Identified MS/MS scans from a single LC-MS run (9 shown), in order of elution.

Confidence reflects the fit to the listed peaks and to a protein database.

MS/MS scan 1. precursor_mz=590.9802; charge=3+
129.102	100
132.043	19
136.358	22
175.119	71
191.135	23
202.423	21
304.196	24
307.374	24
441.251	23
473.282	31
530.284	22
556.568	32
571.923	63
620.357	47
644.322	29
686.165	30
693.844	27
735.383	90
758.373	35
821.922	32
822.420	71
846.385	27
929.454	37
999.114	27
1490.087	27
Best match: KKEVTAGQGHDFAQVR, probable, 90%
Neutral mass: 1769.919 Da
Peaks accounted for:
y1	175.119
y4	473.282
y5	620.357
y6	735.383
y8	929.454
y15++	821.922
b2++	129.102
b9-H2O++	441.251

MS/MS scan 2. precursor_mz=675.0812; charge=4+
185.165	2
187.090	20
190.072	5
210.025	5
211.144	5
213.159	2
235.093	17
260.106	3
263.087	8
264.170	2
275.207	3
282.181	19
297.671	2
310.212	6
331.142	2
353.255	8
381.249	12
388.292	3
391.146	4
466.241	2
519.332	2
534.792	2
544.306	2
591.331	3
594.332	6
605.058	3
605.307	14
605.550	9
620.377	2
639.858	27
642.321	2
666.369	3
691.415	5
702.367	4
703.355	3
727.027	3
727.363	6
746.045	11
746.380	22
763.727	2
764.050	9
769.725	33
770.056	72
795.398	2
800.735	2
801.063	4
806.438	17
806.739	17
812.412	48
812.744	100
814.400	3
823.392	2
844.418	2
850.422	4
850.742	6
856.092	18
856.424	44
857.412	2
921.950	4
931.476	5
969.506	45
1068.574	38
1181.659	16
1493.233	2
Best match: MMQAMSRPLNADRTITGNDGRFSK, probable, 90%
Neutral mass: 2696.296 Da
Peaks accounted for:
y5	594.332
y5++	297.671
y17++	931.476
y19+++	702.367
y20+++	746.045
y21+++	769.725
y22+++	812.412
y23+++	856.092
y23++++	642.321
b2	263.087
b3	391.146
a2	235.093
internal-MQA	331.142
y20+++ isotope	746.380
y21+++ isotope	770.056
y22+++ isotope	812.744
y23+++ isotope	856.424

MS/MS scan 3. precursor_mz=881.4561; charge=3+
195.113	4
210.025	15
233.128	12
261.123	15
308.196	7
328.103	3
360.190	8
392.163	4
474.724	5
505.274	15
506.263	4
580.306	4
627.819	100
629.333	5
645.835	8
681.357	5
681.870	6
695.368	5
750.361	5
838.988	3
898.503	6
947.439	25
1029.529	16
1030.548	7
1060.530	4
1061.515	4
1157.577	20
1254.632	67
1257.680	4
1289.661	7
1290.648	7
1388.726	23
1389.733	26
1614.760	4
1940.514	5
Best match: GVDKKGDVVMPYVPPLPTEDAGTTR, probable, 90%
Neutral mass: 2641.346 Da
Peaks accounted for:
y5	505.274
y9	947.439
y10	1060.530
y11	1157.577
y12	1254.632
y12++	627.819
b9	898.503
b10	1029.529
b12	1289.661
b13	1388.726
y3-NH3	360.190
y14-NH3++	750.361
b10-H2O++	506.263
internal-PP	195.113
internal-PY-CO	233.128
internal-PY	261.123
internal-PPL	308.196
internal-MPY	392.163
b13 isotope	1389.733

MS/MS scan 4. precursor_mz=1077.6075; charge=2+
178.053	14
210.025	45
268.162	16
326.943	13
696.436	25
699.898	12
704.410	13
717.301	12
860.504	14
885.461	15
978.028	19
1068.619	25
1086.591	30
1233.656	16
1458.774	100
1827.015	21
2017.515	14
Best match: AKKGPLTPQFPEGVPFTAIR, probable, 90%
Neutral mass: 2153.200 Da
Peaks accounted for:
y6	704.410
y8	860.504
y10	1086.591
y11	1233.656
y13	1458.774
y17	1827.015
y18++	978.028
b7	696.436
b10	1068.619

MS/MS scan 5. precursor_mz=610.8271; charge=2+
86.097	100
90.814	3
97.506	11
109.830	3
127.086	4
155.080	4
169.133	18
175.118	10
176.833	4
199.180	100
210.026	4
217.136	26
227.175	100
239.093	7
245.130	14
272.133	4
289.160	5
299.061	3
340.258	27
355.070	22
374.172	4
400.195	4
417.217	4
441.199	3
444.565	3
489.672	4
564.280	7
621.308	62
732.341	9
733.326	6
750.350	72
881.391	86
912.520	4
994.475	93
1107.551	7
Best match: LLLMEGFQNR, secure, 99%
Neutral mass: 1219.640 Da
Peaks accounted for:
y1	175.118
y2	289.160
y3	417.217
y5	621.308
y6	750.350
y7	881.391
y7++	441.199
y8	994.475
y9	1107.551
b2	227.175
b3	340.258
y2-NH3	272.133
y3-NH3	400.195
y6-H2O	732.341
y6-NH3	733.326
a2	199.180
internal-LM-CO	217.136
internal-LM	245.130
internal-LME	374.172
immonium L/I	86.097

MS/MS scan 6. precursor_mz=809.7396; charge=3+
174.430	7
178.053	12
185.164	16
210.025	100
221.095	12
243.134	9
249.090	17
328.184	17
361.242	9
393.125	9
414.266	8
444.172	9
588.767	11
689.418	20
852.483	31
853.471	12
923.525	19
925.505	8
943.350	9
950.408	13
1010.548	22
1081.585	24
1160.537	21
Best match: M(ox)TSNSNPKLDELASAYSQLTLK, probable, 90%
Neutral mass: 2426.197 Da
Peaks accounted for:
y3	361.242
y6	689.418
y7	852.483
y8	923.525
y9	1010.548
y10	1081.585
b2	249.090
a2	221.095

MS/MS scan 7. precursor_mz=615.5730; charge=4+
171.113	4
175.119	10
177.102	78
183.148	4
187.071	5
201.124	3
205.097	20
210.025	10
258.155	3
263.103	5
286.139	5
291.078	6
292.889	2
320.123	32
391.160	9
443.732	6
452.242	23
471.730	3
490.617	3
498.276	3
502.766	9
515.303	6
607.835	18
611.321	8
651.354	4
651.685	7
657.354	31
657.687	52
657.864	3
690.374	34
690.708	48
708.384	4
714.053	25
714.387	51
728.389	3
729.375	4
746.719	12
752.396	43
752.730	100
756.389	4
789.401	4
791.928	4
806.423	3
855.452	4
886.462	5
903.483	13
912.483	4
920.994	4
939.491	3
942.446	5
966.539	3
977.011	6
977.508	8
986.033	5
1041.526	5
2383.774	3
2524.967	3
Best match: GFDAVEEIERVPLTPSGFPSRR, secure, 99%
Neutral mass: 2458.263 Da
Peaks accounted for:
y1	175.119
y4	515.303
y4++	258.155
y7	806.423
y8	903.483
y8++	452.242
y9++	502.766
y11++	607.835
y13+++	490.617
y16++	920.994
y17+++	657.354
y18+++	690.374
y19+++	714.053
y20+++	752.396
b2	205.097
b3	320.123
b4	391.160
y4-NH3	498.276
y7-NH3	789.401
y8-NH3++	443.732
y16-NH3++	912.483
y17-NH3++	977.011
a2	177.102
internal-AV	171.113
internal-DA	187.071
internal-FD	263.103
internal-DAV	286.139
y17+++ isotope	657.687
y18+++ isotope	690.708
y19+++ isotope	714.387
y20+++ isotope	752.730
y17-NH3++ isotope	977.508

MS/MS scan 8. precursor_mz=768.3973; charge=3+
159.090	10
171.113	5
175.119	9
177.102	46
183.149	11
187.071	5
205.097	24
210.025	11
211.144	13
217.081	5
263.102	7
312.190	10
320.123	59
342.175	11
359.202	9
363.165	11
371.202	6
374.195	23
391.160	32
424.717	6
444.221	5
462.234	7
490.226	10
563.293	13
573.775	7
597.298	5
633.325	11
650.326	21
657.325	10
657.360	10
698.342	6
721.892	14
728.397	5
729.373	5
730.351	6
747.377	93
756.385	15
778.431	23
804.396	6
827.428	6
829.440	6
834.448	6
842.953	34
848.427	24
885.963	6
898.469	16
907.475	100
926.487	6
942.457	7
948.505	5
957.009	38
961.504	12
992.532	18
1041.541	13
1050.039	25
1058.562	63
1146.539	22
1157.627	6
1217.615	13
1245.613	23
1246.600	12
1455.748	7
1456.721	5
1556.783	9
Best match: GFDAVEEIERVPLTPSGFPSR, secure, 99%
Neutral mass: 2302.170 Da
Peaks accounted for:
y1	175.119
y3	359.202
y5	563.293
y6	650.326
y7	747.377
y7++	374.195
y8	848.427
y8++	424.717
y9	961.504
y10	1058.562
y11	1157.627
y12++	657.360
y13++	721.892
y14++	778.431
y15++	842.953
y16++	907.475
y17++	957.009
y18++	992.532
y19++	1050.039
b2	205.097
b3	320.123
b4	391.160
b5	490.226
b10	1146.539
b10++	573.775
b11	1245.613
b13	1455.748
b14	1556.783
b15++	827.428
y3-NH3	342.175
y7-H2O	729.373
y7-NH3	730.351
y10-NH3	1041.541
y15-NH3++	834.448
y16-H2O++	898.469
y17-NH3++	948.505
a2	177.102
a4	363.165
a5	462.234
a11	1217.615
internal-AV	171.113
internal-PL-CO	183.149
internal-DA	187.071
internal-PL	211.144
internal-FD	263.102
internal-PLT	312.190

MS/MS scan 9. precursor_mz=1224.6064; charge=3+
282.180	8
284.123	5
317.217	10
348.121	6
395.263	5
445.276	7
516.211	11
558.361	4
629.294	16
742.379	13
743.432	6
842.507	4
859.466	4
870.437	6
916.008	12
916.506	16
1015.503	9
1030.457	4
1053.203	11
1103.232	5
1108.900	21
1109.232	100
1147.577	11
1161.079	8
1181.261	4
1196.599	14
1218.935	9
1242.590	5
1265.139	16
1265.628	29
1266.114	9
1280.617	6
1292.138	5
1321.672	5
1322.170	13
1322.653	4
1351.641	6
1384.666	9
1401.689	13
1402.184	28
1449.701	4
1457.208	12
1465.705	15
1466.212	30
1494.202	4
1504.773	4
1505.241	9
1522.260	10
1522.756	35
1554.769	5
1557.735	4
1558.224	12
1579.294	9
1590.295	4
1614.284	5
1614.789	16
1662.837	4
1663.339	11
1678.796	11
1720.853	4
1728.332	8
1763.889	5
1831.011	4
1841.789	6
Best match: MTDPALLQC(cam)LHAC(cam)NTDIGERLQYEVGQLQVAK, secure, 99%
Neutral mass: 3670.797 Da
Peaks accounted for:
y3	317.217
y4	445.276
y5	558.361
y7	743.432
y8	842.507
y15++	859.466
y16	1831.011
y16++	916.008
y20++	1161.079
y21++	1196.599
y22++	1265.139
y23++	1321.672
y24++	1401.689
y25++	1465.705
y26++	1522.260
y29++	1662.837
y29+++	1108.900
b3	348.121
b5	516.211
b6	629.294
b7	742.379
b8	870.437
b9	1030.457
b11	1280.617
b12	1351.641
b16	1841.789
b27++	1557.735
b28++	1614.284
y25-NH3++	1457.208
prec-NH3+++	1218.935
internal-PAL	282.180
internal-DPA	284.123
internal-PALL	395.263
y16++ isotope	916.506
y23++ isotope	1322.170
y24++ isotope	1402.184
y25++ isotope	1466.212
b27++ isotope	1558.224
b28++ isotope	1614.789
y29++ isotope	1663.339

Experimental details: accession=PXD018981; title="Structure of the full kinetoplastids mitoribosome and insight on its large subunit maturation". The study covers Leishmania tarentolae and Trypanosoma cruzi cruzi. The protease used was trypsin. The mass spectrometer used for acquisition was Q Exactive.